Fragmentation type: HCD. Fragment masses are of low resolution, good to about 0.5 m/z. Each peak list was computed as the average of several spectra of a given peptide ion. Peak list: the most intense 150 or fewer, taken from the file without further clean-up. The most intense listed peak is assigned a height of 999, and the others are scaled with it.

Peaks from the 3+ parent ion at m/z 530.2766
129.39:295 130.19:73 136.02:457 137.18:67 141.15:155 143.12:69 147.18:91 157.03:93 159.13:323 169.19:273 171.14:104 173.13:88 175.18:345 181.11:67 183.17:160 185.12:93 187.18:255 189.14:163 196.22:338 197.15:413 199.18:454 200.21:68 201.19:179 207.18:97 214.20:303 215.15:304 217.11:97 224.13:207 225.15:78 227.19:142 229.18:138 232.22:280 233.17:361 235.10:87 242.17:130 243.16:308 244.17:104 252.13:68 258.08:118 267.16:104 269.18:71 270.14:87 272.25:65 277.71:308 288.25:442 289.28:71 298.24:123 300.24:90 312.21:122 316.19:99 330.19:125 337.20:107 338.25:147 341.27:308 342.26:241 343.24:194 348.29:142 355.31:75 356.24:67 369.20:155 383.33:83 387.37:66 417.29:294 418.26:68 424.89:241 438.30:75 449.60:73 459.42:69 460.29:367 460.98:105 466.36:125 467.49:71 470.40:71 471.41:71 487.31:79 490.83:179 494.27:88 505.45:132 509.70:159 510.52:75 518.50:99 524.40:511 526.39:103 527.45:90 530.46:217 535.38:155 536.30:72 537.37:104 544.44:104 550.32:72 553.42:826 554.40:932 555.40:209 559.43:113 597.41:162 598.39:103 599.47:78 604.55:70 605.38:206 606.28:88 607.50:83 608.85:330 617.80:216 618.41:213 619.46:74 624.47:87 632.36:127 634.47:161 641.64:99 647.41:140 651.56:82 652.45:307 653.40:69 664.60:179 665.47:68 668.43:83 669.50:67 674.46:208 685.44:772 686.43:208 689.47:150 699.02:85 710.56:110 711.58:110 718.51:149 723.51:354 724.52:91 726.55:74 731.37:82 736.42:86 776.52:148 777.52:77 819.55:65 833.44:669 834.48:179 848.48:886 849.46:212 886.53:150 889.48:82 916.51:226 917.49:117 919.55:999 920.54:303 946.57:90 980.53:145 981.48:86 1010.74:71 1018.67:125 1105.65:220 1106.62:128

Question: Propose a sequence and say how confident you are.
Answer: QLLESVAYMHELR
Match confidence: confident

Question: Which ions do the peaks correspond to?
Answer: 175.18 y1 | 288.25 y2 | 417.29 y3 | 554.40 y4 | 685.44 y5 | 848.48 y6 | 424.89 y6 2+ | 919.55 y7 | 460.29 y7 2+ | 1018.67 y8 | 1105.65 y9 | 553.42 y9 2+ | 617.80 y10 2+ | 674.46 y11 2+ | 242.17 b2 | 355.31 b3 | 518.50 b9 2+ | 651.56 b11 2+ | 537.37 y4-NH3 | 668.43 y5-NH3 | 338.25 b3-NH3 | 466.36 b4-H2O | 214.20 a2 | 524.40 parent-H2O 3+ | 136.02 immonium Y | 418.26 y3 isotope | 555.40 y4 isotope | 686.43 y5 isotope | 849.46 y6 isotope | 920.54 y7 isotope | 1106.62 y9 isotope

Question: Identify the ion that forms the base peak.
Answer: m/z 919.55 = y7; the last 7 residues (AYMHELR), charge 1+.

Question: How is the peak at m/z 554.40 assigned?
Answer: The m/z 554.40 peak is y4, meaning the last 4 residues (HELR), charge 1+.